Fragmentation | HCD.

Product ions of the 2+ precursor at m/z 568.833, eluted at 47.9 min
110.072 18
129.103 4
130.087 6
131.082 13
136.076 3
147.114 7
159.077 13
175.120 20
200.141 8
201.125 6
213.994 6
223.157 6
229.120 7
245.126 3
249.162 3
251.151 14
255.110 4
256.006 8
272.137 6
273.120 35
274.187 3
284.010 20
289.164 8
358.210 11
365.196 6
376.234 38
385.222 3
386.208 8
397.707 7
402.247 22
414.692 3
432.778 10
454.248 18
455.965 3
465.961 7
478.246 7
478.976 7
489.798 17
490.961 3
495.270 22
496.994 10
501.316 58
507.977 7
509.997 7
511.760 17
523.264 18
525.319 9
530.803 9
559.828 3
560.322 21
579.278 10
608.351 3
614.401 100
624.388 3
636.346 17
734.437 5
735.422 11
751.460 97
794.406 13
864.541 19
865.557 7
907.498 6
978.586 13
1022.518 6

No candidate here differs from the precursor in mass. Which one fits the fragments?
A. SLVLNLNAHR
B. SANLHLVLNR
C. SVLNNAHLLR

The peptide is SANLHLVLNR (B).

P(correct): 99%
Identified fragments:
* 110.072 = immonium H
* 131.082 = a_2
* 159.077 = b_2
* 175.120 = y_1
* 223.157 = int(LH-CO)
* 245.126 = a_3
* 251.151 = int(LH)
* 255.110 = b_3-H2O
* 272.137 = y_2-NH3
* 273.120 = b_3
* 289.164 = y_2
* 358.210 = a_4
* 365.196 = int(NLH)
* 376.234 = y_6(2+)
* 385.222 = y_3-NH3
* 386.208 = b_4
* 402.247 = y_3
* 432.778 = y_7(2+)
* 489.798 = y_8(2+)
* 495.270 = a_5
* 501.316 = y_4
* 523.264 = b_5
* 525.319 = y_9(2+)
* 559.828 = precursor-H2O(2+)
* 560.322 = precursor-NH3(2+)
* 608.351 = a_6
* 614.401 = y_5
* 636.346 = b_6
* 734.437 = y_6-NH3
* 735.422 = b_7
* 751.460 = y_6
* 864.541 = y_7
* 978.586 = y_8